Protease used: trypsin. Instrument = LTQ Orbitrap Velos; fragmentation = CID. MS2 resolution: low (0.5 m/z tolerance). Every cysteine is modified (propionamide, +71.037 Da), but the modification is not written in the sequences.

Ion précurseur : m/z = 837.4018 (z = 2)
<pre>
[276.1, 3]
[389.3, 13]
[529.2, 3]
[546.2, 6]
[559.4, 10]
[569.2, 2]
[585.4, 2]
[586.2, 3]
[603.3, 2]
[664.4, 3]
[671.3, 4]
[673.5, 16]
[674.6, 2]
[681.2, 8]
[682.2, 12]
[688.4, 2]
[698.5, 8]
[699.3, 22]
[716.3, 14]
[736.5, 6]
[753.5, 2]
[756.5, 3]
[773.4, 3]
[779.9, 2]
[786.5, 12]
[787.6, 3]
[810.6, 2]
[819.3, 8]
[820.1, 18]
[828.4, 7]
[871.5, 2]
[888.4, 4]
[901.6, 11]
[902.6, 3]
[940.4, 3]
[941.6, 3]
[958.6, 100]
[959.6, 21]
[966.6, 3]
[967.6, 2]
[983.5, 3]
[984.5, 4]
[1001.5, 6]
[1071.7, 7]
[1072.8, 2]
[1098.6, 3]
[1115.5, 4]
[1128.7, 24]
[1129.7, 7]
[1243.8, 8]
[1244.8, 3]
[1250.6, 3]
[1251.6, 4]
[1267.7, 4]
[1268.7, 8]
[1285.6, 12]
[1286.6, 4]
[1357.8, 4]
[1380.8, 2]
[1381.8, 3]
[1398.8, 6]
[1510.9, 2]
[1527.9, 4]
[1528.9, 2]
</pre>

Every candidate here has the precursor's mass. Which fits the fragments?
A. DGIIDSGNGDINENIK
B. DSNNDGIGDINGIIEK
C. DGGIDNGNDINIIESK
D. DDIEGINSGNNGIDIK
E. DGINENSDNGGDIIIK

B

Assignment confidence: 0.99
Peaks accounted for:
- 276.1: y2
- 389.3: y3
- 529.2: b5-17
- 546.2: b5
- 559.4: y5
- 585.4: b6-18
- 586.2: b6-17
- 603.3: b6
- 673.5: y6
- 674.6: y6 13C
- 688.4: a7
- 698.5: b7-18
- 699.3: b7-17
- 716.3: b7
- 736.5: y14(2+)
- 756.5: b8-17
- 773.4: b8
- 779.9: y15(2+)
- 786.5: y7
- 787.6: y7 13C
- 888.4: b9
- 901.6: y8
- 902.6: y8 13C
- 941.6: y9-17
- 958.6: y9
- 959.6: y9 13C
- 983.5: b10-18
- 984.5: b10-17
- 1001.5: b10
- 1071.7: y10
- 1072.8: y10 13C
- 1098.6: b11-17
- 1115.5: b11
- 1128.7: y11
- 1129.7: y11 13C
- 1243.8: y12
- 1244.8: y12 13C
- 1267.7: b13-18
- 1268.7: b13-17
- 1285.6: b13
- 1286.6: b13 13C
- 1357.8: y13
- 1380.8: b14-18
- 1381.8: b14-17
- 1398.8: b14
- 1527.9: b15
- 1528.9: b15 13C